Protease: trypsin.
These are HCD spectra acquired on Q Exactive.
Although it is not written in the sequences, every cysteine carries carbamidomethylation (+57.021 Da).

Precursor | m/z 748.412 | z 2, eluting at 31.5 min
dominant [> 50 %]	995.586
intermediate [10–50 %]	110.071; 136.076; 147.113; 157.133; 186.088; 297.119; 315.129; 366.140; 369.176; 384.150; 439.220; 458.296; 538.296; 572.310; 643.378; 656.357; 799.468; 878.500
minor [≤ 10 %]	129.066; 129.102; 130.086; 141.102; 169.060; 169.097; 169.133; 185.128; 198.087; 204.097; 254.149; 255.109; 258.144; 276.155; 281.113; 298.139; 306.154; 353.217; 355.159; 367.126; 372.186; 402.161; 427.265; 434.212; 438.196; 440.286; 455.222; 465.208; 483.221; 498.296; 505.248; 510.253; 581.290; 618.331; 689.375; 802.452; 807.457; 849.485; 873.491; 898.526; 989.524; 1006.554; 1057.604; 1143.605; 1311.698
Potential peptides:
1. ALPAHQALLAAYEK | high, 90%
PTMs: none
Chemical formula: C69H110N18O19
Calculated mass: 1494.8195 Da
Explained intensity: 36%
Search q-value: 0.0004
Residues the ladder does not order: A1-L2, P3-A4
Matched peaks:
147.113 → y1
276.155 → y2
439.220 → y3
510.253 → y4
581.290 → y5
807.457 → y7
878.500 → y8
1006.554 → y9
1143.605 → y10
572.310 → y10^2
1311.698 → y12
656.357 → y12^2
185.128 → b2
353.217 → b4
618.331 → b6
689.375 → b7
802.452 → b8
1057.604 → b11
129.102 → y1-H2O
130.086 → y1-NH3
258.144 → y2-H2O
989.524 → y9-NH3
157.133 → a2
306.154 → int. PAH
434.212 → int. PAHQ
505.248 → int. PAHQA
110.071 → immonium H
136.076 → immonium Y